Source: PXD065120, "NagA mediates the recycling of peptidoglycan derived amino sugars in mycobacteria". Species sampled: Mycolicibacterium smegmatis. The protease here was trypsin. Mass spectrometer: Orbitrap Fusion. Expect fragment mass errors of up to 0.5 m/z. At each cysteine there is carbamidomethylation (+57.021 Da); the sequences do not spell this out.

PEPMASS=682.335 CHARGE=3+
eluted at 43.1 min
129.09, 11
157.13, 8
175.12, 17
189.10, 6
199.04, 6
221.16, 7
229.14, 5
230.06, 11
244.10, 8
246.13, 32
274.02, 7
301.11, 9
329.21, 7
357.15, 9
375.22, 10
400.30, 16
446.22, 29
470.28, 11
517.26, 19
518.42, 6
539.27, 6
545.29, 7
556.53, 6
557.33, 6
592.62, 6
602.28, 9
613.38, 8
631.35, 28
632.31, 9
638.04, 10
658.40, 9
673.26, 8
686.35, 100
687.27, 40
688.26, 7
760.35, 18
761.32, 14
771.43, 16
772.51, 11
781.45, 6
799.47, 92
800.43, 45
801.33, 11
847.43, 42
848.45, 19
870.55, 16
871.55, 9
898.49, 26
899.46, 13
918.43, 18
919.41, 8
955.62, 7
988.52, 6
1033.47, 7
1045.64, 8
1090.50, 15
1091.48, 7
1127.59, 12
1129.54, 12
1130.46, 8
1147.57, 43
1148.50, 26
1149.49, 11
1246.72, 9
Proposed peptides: {"RAEISELVGGDASENAAEAR": "high"}
Modified residues: none
Elemental formula: C82H137N27O34
Calculated monoisotopic mass: 2043.9821 Da
Intensity explained: 79%
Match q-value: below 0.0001
Protein match: Anthranilate phosphoribosyltransferase (trpD, A0R048)
Location: 277-296
Taxon: Mycolicibacterium smegmatis
Labelled peaks: 686.35 = b6 | 799.47 = b7 | 1147.57 = y12 | 847.43 = y8 | 687.27 = b6 13C | 246.13 = y2 | 446.22 = y4 | 631.35 = y6 | 898.49 = b8 | 1148.50 = y12 13C | 848.45 = y8 13C | 517.26 = y5 | 760.35 = y7 | 918.43 = y9 | 175.12 = y1 | 771.43 = a7 | 870.55 = a8 | 400.30 = b7²⁺ | 1090.50 = y11 | 899.46 = b8 13C | 1127.59 = b11 | 1129.54 = y12-H2O | 129.09 = a1 | 470.28 = b4 | 375.22 = y3 | 1246.72 = y13 | 632.31 = y6 13C | 658.40 = a6 | 357.15 = b3 | 1130.46 = y12-H2O 13C | 157.13 = y1-H2O | 919.41 = y9 13C | 613.38 = y6-H2O | 1091.48 = y11 13C | 1033.47 = y10 | 955.62 = b9 | 329.21 = a3 | 557.33 = b5 | 539.27 = b5-H2O | 518.42 = y5 13C | 781.45 = b7-H2O | 229.14 = y2-NH3